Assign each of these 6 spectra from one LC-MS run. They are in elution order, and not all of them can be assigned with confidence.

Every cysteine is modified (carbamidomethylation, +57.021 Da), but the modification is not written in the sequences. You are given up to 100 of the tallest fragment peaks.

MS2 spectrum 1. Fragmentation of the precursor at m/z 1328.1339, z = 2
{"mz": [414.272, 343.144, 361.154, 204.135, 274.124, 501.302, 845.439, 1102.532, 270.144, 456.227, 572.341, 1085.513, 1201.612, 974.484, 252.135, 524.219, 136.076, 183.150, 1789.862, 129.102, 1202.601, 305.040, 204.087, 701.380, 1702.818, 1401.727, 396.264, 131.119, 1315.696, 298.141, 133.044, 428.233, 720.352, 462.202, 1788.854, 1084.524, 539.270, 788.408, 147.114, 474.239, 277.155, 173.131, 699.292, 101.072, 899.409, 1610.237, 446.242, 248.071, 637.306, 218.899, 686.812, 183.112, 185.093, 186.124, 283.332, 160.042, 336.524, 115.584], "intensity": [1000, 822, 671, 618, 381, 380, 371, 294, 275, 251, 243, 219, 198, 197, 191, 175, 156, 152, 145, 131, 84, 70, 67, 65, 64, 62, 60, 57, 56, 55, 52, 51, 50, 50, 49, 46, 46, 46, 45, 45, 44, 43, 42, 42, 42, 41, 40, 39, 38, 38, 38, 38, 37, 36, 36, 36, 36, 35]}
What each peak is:
147.114 → y1 +K
204.135 → y2 +G
414.272 → y4 +PI
501.302 → y5 +S
572.341 → y6 +A
701.380 → y7 +E
788.408 → y8 +S
845.439 → y9 +G
974.484 → y10 +E
1102.532 → y11 +Q
1201.612 → y12 +V
1401.727 → y14 +SL
1702.818 → y17 +GEN[Deamidated]
1789.862 → y18 +S
274.124 → b2 +IC
361.154 → b3 +S
474.239 → b4 +I
637.306 → b5 +Y
129.102 → y1-H2O
186.124 → y2-H2O
396.264 → y4-H2O
1084.524 → y11-H2O
1085.513 → y11-NH3
343.144 → b3-H2O
456.227 → b4-H2O
720.352 → b6-H2O
446.242 → a4
185.093 → internal SP
248.071 → internal CS
277.155 → internal IY
524.219 → internal CSIY
101.072 → imm Q
133.044 → imm C(cam)
136.076 → imm Y
ID: ICSIYTQSGEN[Deamidated]SLVQEGSEASPIGK (45%) or ICSIYTQSGENSLVQEGSEASPIGK at M+1 (45%)
Protein: Ribosomal biogenesis protein LAS1L (LAS1L, Q9Y4W2) | Protein positions: 503-527 | Species: Homo sapiens

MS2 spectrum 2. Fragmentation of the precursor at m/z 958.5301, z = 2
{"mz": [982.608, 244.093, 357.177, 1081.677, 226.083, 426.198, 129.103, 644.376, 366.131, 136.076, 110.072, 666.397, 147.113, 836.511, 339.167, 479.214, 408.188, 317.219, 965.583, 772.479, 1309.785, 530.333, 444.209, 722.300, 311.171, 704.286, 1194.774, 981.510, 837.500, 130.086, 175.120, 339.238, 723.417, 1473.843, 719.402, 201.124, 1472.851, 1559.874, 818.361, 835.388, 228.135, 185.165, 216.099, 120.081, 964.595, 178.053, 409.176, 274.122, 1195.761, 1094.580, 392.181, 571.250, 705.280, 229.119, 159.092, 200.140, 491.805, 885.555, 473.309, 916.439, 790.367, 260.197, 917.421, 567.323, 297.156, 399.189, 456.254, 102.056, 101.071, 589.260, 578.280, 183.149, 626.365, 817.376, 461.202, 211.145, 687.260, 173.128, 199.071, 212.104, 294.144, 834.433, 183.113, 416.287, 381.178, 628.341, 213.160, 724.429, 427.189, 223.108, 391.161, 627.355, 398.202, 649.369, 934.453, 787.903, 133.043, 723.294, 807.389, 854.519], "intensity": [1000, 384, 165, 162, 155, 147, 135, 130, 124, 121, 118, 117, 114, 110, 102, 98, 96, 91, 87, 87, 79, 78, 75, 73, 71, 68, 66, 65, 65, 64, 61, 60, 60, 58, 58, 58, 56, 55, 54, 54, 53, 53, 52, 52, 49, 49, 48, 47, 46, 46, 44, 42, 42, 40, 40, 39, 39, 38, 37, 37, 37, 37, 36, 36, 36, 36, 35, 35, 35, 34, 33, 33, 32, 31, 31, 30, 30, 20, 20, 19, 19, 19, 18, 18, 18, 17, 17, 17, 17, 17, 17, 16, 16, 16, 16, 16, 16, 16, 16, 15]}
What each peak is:
147.113 → y1 +K
260.197 → y2 +I
317.219 → y3 +G
416.287 → y4 +V
473.309 → y5 +G
530.333 → y6 +G
644.376 → y7 +N
885.555 → y9 +LK
982.608 → y10 +P
491.805 → y10++
1081.677 → y11 +V
1309.785 → y13 +DL
1472.851 → y14 +Y
1559.874 → y15 +S
244.093 → b2 +EN
357.177 → b3 +L
444.209 → b4 +S
722.300 → b6 +YD
835.388 → b7 +L
934.453 → b8 +V
129.103 → y1-H2O
130.086 → y1-NH3
965.583 → y10-NH3
226.083 → b2-H2O
339.167 → b3-H2O
426.198 → b4-H2O
589.260 → b5-H2O
704.286 → b6-H2O
705.280 → b6-NH3
817.376 → b7-H2O
818.361 → b7-NH3
916.439 → b8-H2O
917.421 → b8-NH3
102.056 → a1
216.099 → a2
807.389 → a7
173.128 → internal LS-CO
183.113 → internal LS-H2O
183.149 → internal PL-CO
185.165 → internal LV-CO
200.140 → internal NL-CO
201.124 → internal LS
211.145 → internal PL
213.160 → internal LV
228.135 → internal NL
229.119 → internal DL
339.238 → internal PLK
366.131 → internal SYD
392.181 → internal YDL
479.214 → internal LSYD
567.323 → internal PLKNGG
136.076 → imm Y
1473.843 → y14 13C
ID: ENLSYDLVPLKNGGVGIK (99%)
Protein: Heat shock protein 105 kDa (HSPH1, Q92598) | Protein positions: 85-102 | Species: Homo sapiens | Order not fixed by the main ion series: E1-N2, L10-K11

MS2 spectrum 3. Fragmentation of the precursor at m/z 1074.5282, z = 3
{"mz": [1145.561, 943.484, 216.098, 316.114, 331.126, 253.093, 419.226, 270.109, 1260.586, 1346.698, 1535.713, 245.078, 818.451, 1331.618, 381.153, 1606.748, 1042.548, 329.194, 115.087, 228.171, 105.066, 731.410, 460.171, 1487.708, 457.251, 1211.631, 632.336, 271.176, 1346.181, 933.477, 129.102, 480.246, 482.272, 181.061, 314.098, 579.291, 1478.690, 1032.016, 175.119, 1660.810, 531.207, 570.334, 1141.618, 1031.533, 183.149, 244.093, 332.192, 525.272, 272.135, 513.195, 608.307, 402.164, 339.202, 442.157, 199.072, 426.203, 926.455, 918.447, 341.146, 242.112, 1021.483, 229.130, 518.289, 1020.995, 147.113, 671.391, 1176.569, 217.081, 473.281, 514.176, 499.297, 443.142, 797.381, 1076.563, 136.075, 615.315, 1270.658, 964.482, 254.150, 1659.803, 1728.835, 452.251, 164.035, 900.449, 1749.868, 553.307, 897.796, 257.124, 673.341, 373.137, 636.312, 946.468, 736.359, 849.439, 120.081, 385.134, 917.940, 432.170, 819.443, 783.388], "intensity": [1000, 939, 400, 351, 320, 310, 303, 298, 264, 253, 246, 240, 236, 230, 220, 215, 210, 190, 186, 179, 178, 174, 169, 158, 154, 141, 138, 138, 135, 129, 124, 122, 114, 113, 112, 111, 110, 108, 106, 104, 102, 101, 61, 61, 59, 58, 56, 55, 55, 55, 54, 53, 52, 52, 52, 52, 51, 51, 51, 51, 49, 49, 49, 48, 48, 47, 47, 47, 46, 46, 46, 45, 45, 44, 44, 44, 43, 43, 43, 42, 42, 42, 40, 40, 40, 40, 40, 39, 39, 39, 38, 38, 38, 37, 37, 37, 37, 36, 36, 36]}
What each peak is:
147.113 → y1 +K
332.192 → y3 +GQ
419.226 → y4 +S
518.289 → y5 +V
632.336 → y6 +N
731.410 → y7 +V
943.484 → y9 +PD
1042.548 → y10 +V
1141.618 → y11 +V
1270.658 → y12 +E
1487.708 → y14 +GC
1211.631 → y22++
1346.181 → y25++ +PGD
216.098 → b2 +SQ
331.126 → b3 +D
460.171 → b4 +E
531.207 → b5 +A
1606.748 → b15
129.102 → y1-H2O
615.315 → y6-NH3
926.455 → y9-NH3
199.072 → b2-NH3
314.098 → b3-NH3
442.157 → b4-H2O
443.142 → b4-NH3
513.195 → b5-H2O
514.176 → b5-NH3
432.170 → a4
270.109 → internal PGD
316.114 → internal DEA
339.202 → internal PIQ
341.146 → internal APGD
373.137 → internal QDE
480.246 → internal PGDPI
608.307 → internal PGDPIQ
ID: SQDEAPGDPIQQLNLKGCEVVPDVNVSGQK (99%)
Protein: Fermitin family homolog 3 (FERMT3, Q86UX7) | Protein positions: 390-419 | Species: Homo sapiens | Order not fixed by the main ion series: S1-Q2, P6-D8, P9-L15, G17-C18, P22-D23, G28-Q29

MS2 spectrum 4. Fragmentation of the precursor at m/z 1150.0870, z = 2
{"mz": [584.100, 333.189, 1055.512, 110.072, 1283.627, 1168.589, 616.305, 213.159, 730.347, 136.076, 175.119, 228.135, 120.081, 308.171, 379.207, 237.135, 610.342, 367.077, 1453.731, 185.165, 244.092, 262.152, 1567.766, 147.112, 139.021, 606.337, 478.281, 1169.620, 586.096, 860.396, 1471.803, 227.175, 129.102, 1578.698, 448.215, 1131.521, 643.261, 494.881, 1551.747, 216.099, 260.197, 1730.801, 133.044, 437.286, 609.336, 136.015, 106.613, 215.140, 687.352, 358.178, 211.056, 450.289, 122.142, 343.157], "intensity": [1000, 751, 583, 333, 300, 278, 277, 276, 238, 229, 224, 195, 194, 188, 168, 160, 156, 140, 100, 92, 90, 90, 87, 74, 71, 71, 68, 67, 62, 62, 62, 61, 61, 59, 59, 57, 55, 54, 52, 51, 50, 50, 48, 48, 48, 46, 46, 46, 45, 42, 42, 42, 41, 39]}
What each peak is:
175.119 → y1 +R
333.189 → y3 +GT
448.215 → y4 +D
616.305 → y6 +PA
730.347 → y7 +N
1055.512 → y10 +PVE
1168.589 → y11 +L
1283.627 → y12 +D
1453.731 → y14 +GI
1567.766 → y15 +N
213.159 → b2 +VL
185.165 → a2
216.099 → internal NE-CO
227.175 → internal LL
228.135 → internal LN
244.092 → internal NE
136.076 → imm Y
ID: VLLNEYNGIDLPVENPADGTR (99%)
Protein: PR domain zinc finger protein 2 (PRDM2, Q13029) | Protein positions: 891-911 | Species: Homo sapiens | Order not fixed by the main ion series: V1-L2, L3-Y6, G8-I9, P12-E14, P16-A17, G19-T20

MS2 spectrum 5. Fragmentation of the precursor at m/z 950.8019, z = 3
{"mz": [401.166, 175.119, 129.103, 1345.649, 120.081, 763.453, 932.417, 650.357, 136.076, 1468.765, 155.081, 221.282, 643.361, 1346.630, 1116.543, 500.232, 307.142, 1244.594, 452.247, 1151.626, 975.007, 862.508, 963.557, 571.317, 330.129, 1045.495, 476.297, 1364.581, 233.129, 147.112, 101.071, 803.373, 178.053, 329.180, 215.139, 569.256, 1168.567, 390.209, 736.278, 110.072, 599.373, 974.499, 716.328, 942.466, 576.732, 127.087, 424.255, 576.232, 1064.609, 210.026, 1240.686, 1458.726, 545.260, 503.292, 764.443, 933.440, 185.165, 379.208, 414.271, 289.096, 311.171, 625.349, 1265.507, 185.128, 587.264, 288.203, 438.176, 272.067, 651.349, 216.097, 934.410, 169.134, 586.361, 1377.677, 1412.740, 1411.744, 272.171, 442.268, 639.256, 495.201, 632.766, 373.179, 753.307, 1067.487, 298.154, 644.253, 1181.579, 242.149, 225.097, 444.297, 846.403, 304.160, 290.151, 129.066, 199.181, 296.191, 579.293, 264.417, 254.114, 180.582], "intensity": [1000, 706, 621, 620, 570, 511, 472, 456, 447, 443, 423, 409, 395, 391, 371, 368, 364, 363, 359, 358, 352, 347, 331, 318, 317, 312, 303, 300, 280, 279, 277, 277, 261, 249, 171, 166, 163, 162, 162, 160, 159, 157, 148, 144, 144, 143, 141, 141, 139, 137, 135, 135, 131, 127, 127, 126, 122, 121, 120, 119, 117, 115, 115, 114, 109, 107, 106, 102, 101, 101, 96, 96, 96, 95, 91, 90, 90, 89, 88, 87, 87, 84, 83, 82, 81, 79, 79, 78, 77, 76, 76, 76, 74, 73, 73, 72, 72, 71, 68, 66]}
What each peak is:
175.119 → y1 +R
390.209 → y3 +SQ
503.292 → y4 +I
650.357 → y5 +F
763.453 → y6 +L
862.508 → y7 +V
963.557 → y8 +T
1064.609 → y9 +T
1151.626 → y10 +S
1411.744 → y12 +PY
1468.765 → y13 +G
289.096 → b2 +QC
373.179 → y3-NH3
272.067 → b2-NH3
576.232 → b10-H2O++
576.732 → b10-NH3++
1265.507 → b11-NH3
632.766 → b11-H2O++
1364.581 → b12-NH3
101.071 → a1
311.171 → internal ISQ-H2O
329.180 → internal ISQ
110.072 → imm H
120.081 → imm F
136.076 → imm Y
1412.740 → y12 13C
ID: QCQDSLGHQDLVGPYSTTVLFISQR at M+1 (90%)
Protein: Fibronectin type-III domain-containing protein 3A (FNDC3A, Q9Y2H6) | Protein positions: 1123-1147 | Species: Homo sapiens | Order not fixed by the main ion series: Q1-C2, Q3-V12, P14-Y15, S23-Q24

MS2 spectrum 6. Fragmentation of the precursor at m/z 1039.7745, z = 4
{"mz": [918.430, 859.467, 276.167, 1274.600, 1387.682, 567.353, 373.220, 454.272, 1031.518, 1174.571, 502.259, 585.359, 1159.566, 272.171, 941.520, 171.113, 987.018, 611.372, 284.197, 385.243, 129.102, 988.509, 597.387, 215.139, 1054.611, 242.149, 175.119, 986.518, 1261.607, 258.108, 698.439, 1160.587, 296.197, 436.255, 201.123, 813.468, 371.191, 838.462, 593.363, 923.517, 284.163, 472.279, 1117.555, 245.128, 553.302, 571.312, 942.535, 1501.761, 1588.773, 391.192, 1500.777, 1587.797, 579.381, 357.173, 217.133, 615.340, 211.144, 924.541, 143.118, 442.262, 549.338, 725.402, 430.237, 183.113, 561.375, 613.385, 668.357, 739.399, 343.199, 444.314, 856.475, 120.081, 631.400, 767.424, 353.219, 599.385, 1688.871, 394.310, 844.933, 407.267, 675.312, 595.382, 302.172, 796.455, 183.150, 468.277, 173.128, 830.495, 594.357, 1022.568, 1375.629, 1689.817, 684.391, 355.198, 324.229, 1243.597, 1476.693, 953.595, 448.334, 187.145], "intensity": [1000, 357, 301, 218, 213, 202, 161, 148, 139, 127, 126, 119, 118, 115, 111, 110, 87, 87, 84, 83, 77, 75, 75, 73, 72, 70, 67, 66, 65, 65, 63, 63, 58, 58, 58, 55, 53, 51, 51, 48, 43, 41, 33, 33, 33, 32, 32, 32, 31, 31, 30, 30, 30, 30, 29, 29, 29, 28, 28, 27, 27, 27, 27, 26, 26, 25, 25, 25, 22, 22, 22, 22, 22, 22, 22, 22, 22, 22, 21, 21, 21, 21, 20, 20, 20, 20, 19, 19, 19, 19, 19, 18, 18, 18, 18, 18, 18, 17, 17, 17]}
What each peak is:
175.119 → y1 +R
272.171 → y2 +P
373.220 → y3 +T
502.259 → y4 +E
615.340 → y5 +I
859.467 → y7 +PF
430.237 → y7++
988.509 → y8 +E
1117.555 → y9 +E
1174.571 → y10 +G
1261.607 → y11 +S
1375.629 → y12 +N
1476.693 → y13 +T
201.123 → b2 +VT
442.262 → b4 +IQ
571.312 → b5 +E
684.391 → b6 +L
856.475 → b8 +TA
1243.597 → y11-H2O
183.113 → b2-H2O
296.197 → b3-H2O
553.302 → b5-H2O
767.424 → b7-H2O
838.462 → b8-H2O
173.128 → a2
324.229 → internal PLL
343.199 → internal TIQ
371.191 → internal IQE
120.081 → imm F
ID: VTIQELTAPLLTTAQAKPGETQEEETNSGEEPFIETPR at M+1 (90%)
Protein: Beclin-1 (BECN1, Q14457) | Protein positions: 37-74 | Species: Homo sapiens | Order not fixed by the main ion series: V1-T2, I3-Q4, T7-A8, P9-E25, P32-F33

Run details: The sample material stems from Homo sapiens. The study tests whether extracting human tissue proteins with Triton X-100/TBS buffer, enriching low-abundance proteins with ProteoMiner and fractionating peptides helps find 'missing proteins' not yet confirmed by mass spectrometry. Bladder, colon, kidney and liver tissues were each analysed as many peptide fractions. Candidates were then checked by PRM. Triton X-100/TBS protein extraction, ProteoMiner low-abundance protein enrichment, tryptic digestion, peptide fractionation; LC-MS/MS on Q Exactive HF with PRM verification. Experimental condition: material: colon tissue; method: LC-MS/MS, Q Exactive HF. The protease used was trypsin. The technique used to fragment the peptides was HCD.